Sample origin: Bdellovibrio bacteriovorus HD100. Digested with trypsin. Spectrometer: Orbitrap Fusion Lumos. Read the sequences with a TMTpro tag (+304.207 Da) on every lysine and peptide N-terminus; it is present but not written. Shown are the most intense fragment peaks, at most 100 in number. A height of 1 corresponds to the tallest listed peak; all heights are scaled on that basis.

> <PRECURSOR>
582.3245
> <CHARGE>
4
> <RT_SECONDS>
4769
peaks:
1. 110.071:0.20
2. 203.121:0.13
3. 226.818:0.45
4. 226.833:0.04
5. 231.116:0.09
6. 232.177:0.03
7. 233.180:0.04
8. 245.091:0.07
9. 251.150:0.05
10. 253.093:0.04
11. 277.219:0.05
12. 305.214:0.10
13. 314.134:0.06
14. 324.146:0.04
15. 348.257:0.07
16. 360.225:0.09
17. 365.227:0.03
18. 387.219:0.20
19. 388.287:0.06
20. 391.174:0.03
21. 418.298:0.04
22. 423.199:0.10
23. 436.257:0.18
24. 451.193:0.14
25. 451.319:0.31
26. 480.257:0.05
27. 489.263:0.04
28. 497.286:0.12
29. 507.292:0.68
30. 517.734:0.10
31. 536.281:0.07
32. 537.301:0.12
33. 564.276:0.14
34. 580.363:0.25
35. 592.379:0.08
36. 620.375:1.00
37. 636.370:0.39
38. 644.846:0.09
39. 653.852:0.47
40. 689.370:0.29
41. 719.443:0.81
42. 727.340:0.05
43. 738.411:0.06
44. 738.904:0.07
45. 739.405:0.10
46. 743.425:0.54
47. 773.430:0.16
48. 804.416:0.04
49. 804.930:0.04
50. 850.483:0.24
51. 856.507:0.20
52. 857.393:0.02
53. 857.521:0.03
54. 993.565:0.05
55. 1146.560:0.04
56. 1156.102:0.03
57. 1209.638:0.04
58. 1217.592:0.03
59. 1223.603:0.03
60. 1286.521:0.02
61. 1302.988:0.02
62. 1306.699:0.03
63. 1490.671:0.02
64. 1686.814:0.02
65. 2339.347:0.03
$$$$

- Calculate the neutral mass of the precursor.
  2325.269 Da, which is the difference m/z − 1.00728 multiplied by 4.

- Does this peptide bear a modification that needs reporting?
  No, there is none to report.

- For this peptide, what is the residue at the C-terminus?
  Lysine, K.

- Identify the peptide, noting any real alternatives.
  MAIVMVAPTDHLYEK
P(correct): 99%

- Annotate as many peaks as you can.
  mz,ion
110.071,Imm-H
203.121,int(VM-28)
231.116,int(VM)
251.150,int(HL)
253.093,int(DH)
305.214,cleaved tag
314.134,int(PTD)
436.257,b1
451.193,int(PTDH)
451.319,y1
497.286,y5(2+)
507.292,b2
564.276,int(PTDHL)
580.363,y2
592.379,a3
620.375,b3
644.846,y8-18(2+)
653.852,y8(2+)
689.370,y9(2+)
719.443,b4
727.340,int(PTDHLY)
738.904,y10(2+)
739.405,y10(2+) isotope
743.425,y3
804.416,y11(2+)
850.483,b5
856.507,y4
993.565,y5
1209.638,y7
1306.699,y8

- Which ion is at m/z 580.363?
  m/z 580.363 represents y2, namely the last 2 residues (EK), charge 1+.

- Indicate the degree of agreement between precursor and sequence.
  The calculated m/z comes out at 582.3253, for an error of -1.4 ppm.

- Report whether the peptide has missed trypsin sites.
  The peptide contains none.